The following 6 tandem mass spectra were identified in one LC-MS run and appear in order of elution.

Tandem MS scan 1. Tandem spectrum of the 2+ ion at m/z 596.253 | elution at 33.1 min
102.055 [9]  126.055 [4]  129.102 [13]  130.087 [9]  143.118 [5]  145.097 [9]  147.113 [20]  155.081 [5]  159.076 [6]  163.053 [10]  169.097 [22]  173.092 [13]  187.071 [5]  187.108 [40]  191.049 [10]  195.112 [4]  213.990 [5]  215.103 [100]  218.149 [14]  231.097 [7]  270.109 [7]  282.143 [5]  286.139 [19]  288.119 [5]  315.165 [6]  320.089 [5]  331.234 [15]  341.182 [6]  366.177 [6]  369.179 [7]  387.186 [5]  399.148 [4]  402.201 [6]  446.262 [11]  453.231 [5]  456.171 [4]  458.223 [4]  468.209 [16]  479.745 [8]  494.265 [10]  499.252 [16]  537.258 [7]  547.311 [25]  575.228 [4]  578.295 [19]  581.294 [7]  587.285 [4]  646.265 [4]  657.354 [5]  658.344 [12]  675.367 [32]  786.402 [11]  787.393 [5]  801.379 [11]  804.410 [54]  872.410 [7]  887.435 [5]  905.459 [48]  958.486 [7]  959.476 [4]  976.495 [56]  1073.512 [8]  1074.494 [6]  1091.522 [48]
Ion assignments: 147.113 -> y1, 494.265 -> y4, 581.294 -> y5, 801.379 -> y7, 872.410 -> y8, 191.049 -> b2, 320.089 -> b3, 129.102 -> y1-H2O, 130.087 -> y1-NH3, 282.143 -> y5-H2O(2+), 163.053 -> a2, 102.055 -> imm. E
Ranking:
* SCEAGYSPSYK (0.90)
Backbone bonds with an ion: 6 of 10
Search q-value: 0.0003
Probable co-eluting peptide: VDATEQTDLAK (2+), giving 215.103 -> b2, 218.149 -> y2, 286.139 -> b3, 331.234 -> y3, 387.186 -> b4, 446.262 -> y4, 547.311 -> y5, 675.367 -> y6, 804.410 -> y7, 905.459 -> y8, 976.495 -> y9, 1091.522 -> y10

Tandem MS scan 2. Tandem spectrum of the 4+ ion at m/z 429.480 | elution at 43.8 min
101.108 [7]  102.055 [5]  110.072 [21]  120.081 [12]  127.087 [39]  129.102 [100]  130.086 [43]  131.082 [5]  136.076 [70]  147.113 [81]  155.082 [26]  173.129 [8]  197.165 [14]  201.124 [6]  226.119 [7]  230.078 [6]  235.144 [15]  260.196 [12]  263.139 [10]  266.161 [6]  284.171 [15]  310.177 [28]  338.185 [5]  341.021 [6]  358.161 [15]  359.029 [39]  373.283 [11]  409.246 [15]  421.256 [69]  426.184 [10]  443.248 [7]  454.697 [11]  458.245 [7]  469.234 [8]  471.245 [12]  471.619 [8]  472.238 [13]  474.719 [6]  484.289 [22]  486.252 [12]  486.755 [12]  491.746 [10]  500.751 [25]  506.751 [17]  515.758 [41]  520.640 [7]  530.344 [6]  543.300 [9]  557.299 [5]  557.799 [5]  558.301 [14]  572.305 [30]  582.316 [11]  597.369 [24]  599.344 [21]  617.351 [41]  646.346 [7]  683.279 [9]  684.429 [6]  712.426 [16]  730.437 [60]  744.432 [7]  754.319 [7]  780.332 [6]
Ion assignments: 147.113 -> y1, 284.171 -> y2, 484.289 -> y4, 597.369 -> y5, 155.082 -> b2, 226.119 -> b3, 454.697 -> b11(2+), 129.102 -> y1-H2O, 130.086 -> y1-NH3, 266.161 -> y2-H2O, 127.087 -> a2, 572.305 -> precursor(3+), 338.185 -> internal SLH, 101.108 -> imm. K, 102.055 -> imm. E, 110.072 -> imm. H
Ranking:
* GPASGGTHGGEPLLSLHK (0.90)
Backbone bonds with an ion: 7 of 17
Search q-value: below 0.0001
Probable co-eluting peptide: KIEDLIK (2+), giving 260.196 -> y2, 373.283 -> y3, 599.344 -> b5, 617.351 -> y5, 712.426 -> b6, 730.437 -> y6

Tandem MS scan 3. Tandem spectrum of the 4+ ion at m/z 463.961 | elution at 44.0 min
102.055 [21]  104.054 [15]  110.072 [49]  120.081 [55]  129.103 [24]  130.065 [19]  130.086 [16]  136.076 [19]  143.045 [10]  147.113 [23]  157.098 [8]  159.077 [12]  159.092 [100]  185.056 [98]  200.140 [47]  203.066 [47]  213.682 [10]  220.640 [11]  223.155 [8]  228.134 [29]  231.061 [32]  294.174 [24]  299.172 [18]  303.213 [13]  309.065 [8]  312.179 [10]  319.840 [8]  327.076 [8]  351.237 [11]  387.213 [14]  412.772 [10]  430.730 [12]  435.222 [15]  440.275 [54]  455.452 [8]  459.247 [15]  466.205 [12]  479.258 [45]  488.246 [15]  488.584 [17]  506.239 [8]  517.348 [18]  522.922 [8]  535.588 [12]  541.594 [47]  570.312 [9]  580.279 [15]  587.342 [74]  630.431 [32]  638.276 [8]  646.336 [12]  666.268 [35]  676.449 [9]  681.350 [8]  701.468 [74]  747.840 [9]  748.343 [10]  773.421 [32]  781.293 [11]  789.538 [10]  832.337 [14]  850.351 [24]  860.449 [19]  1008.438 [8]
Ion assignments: 147.113 -> y1, 303.213 -> y2, 440.275 -> y3, 220.640 -> y3(2+), 587.342 -> y4, 294.174 -> y4(2+), 773.421 -> y5, 387.213 -> y5(2+), 860.449 -> y6, 430.730 -> y6(2+), 479.258 -> y7(2+), 319.840 -> y7(3+), 488.246 -> y11(3+), 541.594 -> y13(3+), 231.061 -> b2, 129.103 -> y1-H2O, 130.086 -> y1-NH3, 570.312 -> y4-NH3, 203.066 -> a2, 506.239 -> internal YRGE, 102.055 -> imm. E, 110.072 -> imm. H, 120.081 -> imm. F, 136.076 -> imm. Y, 159.092 -> imm. W, 488.584 -> y11(3+) 13C
Ranking:
* DDGCYRGEPSWFHRK (0.99)
Backbone bonds with an ion: 9 of 14
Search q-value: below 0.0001
Probable co-eluting peptide: NLAITLRK (2+), giving 228.134 -> b2, 299.172 -> b3, 517.348 -> y4, 630.431 -> y5, 701.468 -> y6

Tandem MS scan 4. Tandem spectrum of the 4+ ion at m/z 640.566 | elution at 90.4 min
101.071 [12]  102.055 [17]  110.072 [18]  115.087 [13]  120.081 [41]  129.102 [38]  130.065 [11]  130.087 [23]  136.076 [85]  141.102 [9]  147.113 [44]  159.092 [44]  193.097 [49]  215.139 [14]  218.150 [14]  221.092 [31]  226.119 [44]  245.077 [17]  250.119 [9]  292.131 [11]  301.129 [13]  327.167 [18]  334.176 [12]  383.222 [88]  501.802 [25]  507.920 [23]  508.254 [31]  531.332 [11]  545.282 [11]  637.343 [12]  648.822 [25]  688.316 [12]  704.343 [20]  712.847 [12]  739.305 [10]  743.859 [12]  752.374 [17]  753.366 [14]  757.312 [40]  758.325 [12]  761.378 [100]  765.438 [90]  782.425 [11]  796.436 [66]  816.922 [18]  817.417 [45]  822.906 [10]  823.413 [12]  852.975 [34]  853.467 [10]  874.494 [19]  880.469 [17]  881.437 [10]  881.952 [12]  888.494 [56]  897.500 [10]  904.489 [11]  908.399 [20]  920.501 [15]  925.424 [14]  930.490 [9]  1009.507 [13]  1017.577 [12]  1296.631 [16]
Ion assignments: 147.113 -> y1, 531.332 -> y4, 765.438 -> y6, 383.222 -> y6(2+), 880.469 -> y7, 1009.507 -> y8, 1296.631 -> y10, 648.822 -> y10(2+), 712.847 -> y11(2+), 761.378 -> y12(2+), 507.920 -> y12(3+), 881.952 -> y15(2+), 221.092 -> b2, 334.176 -> b3, 925.424 -> b8, 129.102 -> y1-H2O, 130.087 -> y1-NH3, 704.343 -> y11-NH3(2+), 752.374 -> y12-H2O(2+), 908.399 -> b8-NH3, 193.097 -> a2, 226.119 -> internal PQ, 245.077 -> internal ED, 292.131 -> internal YGA, 301.129 -> internal WN, 327.167 -> internal PQT, 757.312 -> internal PQTWED, 101.071 -> imm. Q, 102.055 -> imm. E, 110.072 -> imm. H, 136.076 -> imm. Y, 159.092 -> imm. W, 508.254 -> y12(3+) 13C
Ranking:
* GYIWNYGALPQTWEDPHLRDK (0.99)
Backbone bonds with an ion: 12 of 20
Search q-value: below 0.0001

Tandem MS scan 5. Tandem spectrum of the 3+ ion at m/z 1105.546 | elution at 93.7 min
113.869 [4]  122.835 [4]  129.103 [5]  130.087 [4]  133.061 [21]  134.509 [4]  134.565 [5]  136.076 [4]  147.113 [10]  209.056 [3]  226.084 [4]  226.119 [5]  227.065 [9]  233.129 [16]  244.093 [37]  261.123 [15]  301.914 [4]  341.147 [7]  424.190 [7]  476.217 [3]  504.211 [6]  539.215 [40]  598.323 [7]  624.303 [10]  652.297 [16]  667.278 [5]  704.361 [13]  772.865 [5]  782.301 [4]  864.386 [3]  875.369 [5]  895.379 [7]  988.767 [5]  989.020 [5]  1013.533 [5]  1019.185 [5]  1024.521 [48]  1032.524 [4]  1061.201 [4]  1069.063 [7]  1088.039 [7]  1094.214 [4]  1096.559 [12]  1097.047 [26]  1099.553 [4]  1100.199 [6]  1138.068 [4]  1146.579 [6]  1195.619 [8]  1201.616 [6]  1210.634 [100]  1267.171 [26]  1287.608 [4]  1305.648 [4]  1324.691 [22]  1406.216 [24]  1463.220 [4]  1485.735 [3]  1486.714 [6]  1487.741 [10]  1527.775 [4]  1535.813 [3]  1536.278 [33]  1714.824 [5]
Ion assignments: 147.113 -> y1, 1195.619 -> y10, 598.323 -> y10(2+), 704.361 -> y12(2+), 1069.063 -> y18(2+), 1210.634 -> y21(2+), 1267.171 -> y22(2+), 1324.691 -> y23(2+), 1406.216 -> y24(2+), 1487.741 -> y25(2+), 1536.278 -> y26(2+), 1024.521 -> y26(3+), 244.093 -> b2, 341.147 -> b3, 504.211 -> b4, 667.278 -> b5, 782.301 -> b6, 895.379 -> b7, 129.103 -> y1-H2O, 130.087 -> y1-NH3, 1201.616 -> y21-H2O(2+), 1527.775 -> y26-NH3(2+), 226.084 -> b2-H2O, 227.065 -> b2-NH3, 476.217 -> a4, 1099.553 -> precursor-H2O(3+), 226.119 -> internal QP, 233.129 -> internal PY-CO, 261.123 -> internal PY, 424.190 -> internal PYY, 539.215 -> internal PYYD, 652.297 -> internal PYYDI, 136.076 -> imm. Y
Ranking:
* DQPYYDIPDAPYRITVPDTYEARESIVK (0.90)
Backbone bonds with an ion: 10 of 27
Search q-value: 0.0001

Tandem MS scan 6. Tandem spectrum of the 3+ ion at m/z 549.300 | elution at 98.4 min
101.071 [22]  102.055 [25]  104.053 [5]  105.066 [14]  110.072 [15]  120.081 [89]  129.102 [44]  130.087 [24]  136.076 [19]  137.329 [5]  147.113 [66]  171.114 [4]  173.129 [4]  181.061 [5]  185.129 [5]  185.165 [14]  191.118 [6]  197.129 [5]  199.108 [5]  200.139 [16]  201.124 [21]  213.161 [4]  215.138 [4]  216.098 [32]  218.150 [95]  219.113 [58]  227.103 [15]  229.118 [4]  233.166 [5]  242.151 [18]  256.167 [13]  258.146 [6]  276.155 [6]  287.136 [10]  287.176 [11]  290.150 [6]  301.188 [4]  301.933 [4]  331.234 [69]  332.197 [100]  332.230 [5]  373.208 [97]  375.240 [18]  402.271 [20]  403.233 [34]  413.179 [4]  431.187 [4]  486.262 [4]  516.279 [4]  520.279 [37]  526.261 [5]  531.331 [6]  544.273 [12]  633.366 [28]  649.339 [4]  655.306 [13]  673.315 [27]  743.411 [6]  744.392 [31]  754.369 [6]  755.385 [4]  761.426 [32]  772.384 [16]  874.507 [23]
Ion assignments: 147.113 -> y1, 276.155 -> y2, 373.208 -> y3, 520.279 -> y4, 633.366 -> y5, 761.426 -> y6, 874.507 -> y7, 216.098 -> b2, 287.136 -> b3, 431.187 -> b5, 544.273 -> b6, 673.315 -> b7, 772.384 -> b8, 129.102 -> y1-H2O, 130.087 -> y1-NH3, 258.146 -> y2-H2O, 743.411 -> y6-H2O, 744.392 -> y6-NH3, 413.179 -> b5-H2O, 526.261 -> b6-H2O, 655.306 -> b7-H2O, 754.369 -> b8-H2O, 516.279 -> a6, 171.114 -> internal GI, 185.165 -> internal VI-CO, 199.108 -> internal PE-CO, 201.124 -> internal EV-CO, 213.161 -> internal VI, 227.103 -> internal PE, 229.118 -> internal EV, 242.151 -> internal IQ, 101.071 -> imm. Q, 102.055 -> imm. E, 120.081 -> imm. F
Ranking:
* SQASGIEVIQLFPEK (0.99)
Backbone bonds with an ion: 12 of 14
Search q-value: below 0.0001

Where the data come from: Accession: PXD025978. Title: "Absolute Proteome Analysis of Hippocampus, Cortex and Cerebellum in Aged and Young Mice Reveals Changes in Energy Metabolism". Organism(s): Mus musculus. Experimental condition: strain: C57BL/10J; extract: SDS lysate, MED FASP LysC and trypsin digest. Peptides were generated by digestion with trypsin. The peptide ions were fragmented by HCD; the mass spectrometer was Q Exactive HF.